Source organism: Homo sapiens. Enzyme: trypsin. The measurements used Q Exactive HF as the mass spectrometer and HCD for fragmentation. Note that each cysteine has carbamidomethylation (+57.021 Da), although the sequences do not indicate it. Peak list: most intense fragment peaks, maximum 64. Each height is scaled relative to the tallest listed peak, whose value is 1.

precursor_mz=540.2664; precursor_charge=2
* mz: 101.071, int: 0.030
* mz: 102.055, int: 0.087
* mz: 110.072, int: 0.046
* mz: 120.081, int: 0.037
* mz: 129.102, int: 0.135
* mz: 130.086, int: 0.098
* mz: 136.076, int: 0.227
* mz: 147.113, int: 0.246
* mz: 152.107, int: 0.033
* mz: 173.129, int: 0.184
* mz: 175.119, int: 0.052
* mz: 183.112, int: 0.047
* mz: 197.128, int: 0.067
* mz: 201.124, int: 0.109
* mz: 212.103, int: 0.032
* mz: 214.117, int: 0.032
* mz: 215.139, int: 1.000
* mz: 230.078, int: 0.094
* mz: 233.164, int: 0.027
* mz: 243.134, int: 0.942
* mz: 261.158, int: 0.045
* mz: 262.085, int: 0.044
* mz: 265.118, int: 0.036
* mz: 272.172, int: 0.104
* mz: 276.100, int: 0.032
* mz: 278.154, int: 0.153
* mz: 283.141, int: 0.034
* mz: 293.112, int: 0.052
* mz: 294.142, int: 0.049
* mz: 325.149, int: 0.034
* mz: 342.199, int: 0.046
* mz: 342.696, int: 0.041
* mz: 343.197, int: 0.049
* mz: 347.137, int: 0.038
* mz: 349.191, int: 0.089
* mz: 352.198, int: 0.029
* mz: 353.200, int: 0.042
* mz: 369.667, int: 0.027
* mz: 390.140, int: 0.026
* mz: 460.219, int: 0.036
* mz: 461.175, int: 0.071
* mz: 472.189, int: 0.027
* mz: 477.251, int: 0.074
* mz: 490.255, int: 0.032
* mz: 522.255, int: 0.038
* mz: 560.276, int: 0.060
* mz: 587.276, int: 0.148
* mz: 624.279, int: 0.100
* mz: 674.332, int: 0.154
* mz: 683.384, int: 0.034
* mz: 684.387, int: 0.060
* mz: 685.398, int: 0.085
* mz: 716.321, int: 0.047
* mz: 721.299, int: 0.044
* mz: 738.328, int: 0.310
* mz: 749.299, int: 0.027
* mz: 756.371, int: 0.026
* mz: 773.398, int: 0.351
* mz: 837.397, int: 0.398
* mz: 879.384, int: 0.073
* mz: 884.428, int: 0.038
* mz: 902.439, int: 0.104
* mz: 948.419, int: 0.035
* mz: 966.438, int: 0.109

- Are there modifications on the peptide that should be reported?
  Yes. What should be reported: oxidation on M5.

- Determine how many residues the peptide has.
  Residues: 9.

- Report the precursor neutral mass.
  By the relation M = (m/z − 1.00728) × 2, M is 1078.518 Da.

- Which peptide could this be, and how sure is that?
  1. LEVNM[Oxidation]QAMK: 99%

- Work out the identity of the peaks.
  147.113 is y1, 278.154 is y2, 349.191 is y3, 477.251 is y4, 624.279 is y5, 738.328 is y6, 369.667 is y6^2+, 837.397 is y7, 966.438 is y8, 243.134 is b2, 342.199 is b3, 129.102 is y1-18, 130.086 is y1-17, 460.219 is y4-17, 674.332 is y6-64, 721.299 is y6-17, 773.398 is y7-64, 902.439 is y8-64, 948.419 is y8-18, 215.139 is a2, 214.117 is int VN, 262.085 is int NM[Oxidation], 276.100 is int M[Oxidation]Q, 347.137 is int M[Oxidation]QA, 101.071 is immonium Q, 102.055 is immonium E

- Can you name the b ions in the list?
  b2 and b3.